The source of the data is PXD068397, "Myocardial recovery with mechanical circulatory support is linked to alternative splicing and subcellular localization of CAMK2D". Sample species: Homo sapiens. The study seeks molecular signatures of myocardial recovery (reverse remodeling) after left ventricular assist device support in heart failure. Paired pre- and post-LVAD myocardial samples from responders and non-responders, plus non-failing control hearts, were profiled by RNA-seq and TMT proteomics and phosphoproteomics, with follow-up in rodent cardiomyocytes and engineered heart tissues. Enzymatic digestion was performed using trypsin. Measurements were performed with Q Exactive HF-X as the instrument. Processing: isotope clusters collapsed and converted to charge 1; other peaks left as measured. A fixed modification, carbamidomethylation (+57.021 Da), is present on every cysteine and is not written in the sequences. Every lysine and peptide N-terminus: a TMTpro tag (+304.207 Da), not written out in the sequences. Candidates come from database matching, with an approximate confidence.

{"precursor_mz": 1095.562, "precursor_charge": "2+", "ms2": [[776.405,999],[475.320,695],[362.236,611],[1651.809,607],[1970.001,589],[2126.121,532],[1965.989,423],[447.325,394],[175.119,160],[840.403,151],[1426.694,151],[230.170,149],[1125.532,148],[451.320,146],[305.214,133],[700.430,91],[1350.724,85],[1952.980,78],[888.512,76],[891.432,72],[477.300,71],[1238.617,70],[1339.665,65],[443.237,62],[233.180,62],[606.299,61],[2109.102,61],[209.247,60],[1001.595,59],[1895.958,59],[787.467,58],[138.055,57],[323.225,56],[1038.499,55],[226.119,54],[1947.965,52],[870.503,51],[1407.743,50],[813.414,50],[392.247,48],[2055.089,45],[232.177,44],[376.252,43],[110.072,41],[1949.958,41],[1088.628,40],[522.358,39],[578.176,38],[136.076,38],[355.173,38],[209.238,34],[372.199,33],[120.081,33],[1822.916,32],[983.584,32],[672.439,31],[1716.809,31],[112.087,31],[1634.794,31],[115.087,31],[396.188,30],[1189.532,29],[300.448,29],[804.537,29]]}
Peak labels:
y1 +R: 175.119
y7: 840.403
y10 +SFD: 1189.532
b1 +G: 362.236
b2 +L: 475.320
b4 +PQ: 700.430
b5 +S: 787.467
b6 +T: 888.512
b7 +I: 1001.595
b8 +S: 1088.628
b10 +FD: 1350.724
b11 +G: 1407.743
y3-CH4SO: 372.199
y4-CH4SO: 443.237
y5-CH4SO: 606.299
y7-CH4SO: 776.405
y8-CH4SO: 891.432
y9-CH4SO: 1038.499
y10-CH4SO: 1125.532
y11-CH4SO: 1238.617
y12-CH4SO: 1339.665
y13-CH4SO: 1426.694
y15-CH4SO: 1651.809
b6-H2O: 870.503
b7-H2O: 983.584
a2: 447.325
a4: 672.439
immonium R-NH3: 112.087
immonium F: 120.081
immonium Y: 136.076
whole tag: 305.214
Proposed peptides:
  GLPQSTISFDGIYANM[Oxidation]R (confident, 99%)
Modified residues: oxidation on M16
Theoretical neutral mass: 2189.1111 Da
Intensity explained: 62%
Cleavages seen: 10 of 16
Observed mass: 2189.109 Da
Stretches of unproven order: P3-Q4, F9-D10, I12-M16